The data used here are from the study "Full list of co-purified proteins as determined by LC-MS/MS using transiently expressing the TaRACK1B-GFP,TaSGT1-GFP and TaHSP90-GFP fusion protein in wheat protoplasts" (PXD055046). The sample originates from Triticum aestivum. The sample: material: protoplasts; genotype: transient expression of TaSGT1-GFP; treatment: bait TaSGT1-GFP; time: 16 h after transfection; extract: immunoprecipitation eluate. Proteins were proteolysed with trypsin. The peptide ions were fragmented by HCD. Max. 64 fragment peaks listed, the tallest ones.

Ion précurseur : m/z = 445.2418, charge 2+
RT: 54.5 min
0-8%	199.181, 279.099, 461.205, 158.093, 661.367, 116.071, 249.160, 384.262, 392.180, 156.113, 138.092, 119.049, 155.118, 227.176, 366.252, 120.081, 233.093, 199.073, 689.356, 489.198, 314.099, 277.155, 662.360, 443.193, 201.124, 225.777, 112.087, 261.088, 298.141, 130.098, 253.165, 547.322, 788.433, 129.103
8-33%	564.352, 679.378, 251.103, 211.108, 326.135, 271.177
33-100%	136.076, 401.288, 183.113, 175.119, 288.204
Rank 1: [-17.0265]-QVDYLIR (confidence 0.99)
Mods: cyclisation to pyroglutamate on the N-terminus
Theoretical neutral mass: 888.4705 Da
Precursor error: -1.7 ppm
Cleavages seen: 5 of 6
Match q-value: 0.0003
Neutral mass: 888.469 Da
Ions assigned:
immonium R-NH3: 112.087
immonium Y: 136.076
y1-NH3: 158.093
y1: 175.119
a2: 183.113
internal LI-CO: 199.181
b2: 211.108
internal LI: 227.176
internal YL-CO: 249.160
internal DY-CO: 251.103
y2-NH3: 271.177
internal YL: 277.155
internal DY: 279.099
y2: 288.204
a3: 298.141
b3: 326.135
y3-NH3: 384.262
internal DYL: 392.180
y3: 401.288
a4: 461.205
b4: 489.198
y4-NH3: 547.322
y4: 564.352
y5-H2O: 661.367
y5: 679.378